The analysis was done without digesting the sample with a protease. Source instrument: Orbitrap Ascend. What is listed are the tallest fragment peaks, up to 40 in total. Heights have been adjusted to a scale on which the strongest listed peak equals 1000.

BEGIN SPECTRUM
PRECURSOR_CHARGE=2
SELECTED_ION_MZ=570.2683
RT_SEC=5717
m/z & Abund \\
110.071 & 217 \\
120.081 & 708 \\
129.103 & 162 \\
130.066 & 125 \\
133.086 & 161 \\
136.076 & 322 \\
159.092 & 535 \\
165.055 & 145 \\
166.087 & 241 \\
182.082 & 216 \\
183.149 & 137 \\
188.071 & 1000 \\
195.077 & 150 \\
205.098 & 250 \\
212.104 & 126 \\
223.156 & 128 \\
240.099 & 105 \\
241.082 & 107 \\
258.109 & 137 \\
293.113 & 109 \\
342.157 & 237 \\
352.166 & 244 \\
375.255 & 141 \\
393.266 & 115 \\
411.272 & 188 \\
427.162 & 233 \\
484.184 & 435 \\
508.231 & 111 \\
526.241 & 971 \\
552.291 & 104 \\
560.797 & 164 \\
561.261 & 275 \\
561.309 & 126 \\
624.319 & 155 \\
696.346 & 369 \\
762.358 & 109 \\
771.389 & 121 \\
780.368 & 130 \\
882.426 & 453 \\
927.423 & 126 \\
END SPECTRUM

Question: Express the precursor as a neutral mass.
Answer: Neutral mass = 2 × (m/z − 1.00728) = 1138.522 Da.

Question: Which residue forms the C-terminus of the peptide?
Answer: Tryptophan, symbol W.

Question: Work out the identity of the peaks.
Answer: 526.241 -> y4, 159.092 -> Imm-W, 882.426 -> y7, 484.184 -> b4-17, 696.346 -> y6, 561.261 -> prec-18^2, 205.098 -> y1, 342.157 -> y2, 427.162 -> b3-17, 110.071 -> Imm-H, 258.109 -> b2, 780.368 -> b7-18, 508.231 -> y4-18, 241.082 -> b2-17, 240.099 -> b2-18

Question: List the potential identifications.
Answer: QEWGLPSHW
Confidence in the match: 99%

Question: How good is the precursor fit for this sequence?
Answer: The calculated m/z is 570.2671, so the error is +2.2 ppm.

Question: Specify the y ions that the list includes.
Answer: y1, y2, y4, y6 and y7.

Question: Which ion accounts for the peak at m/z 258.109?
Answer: What appears at m/z 258.109 is b2, namely the first 2 residues (QE), charge 1+.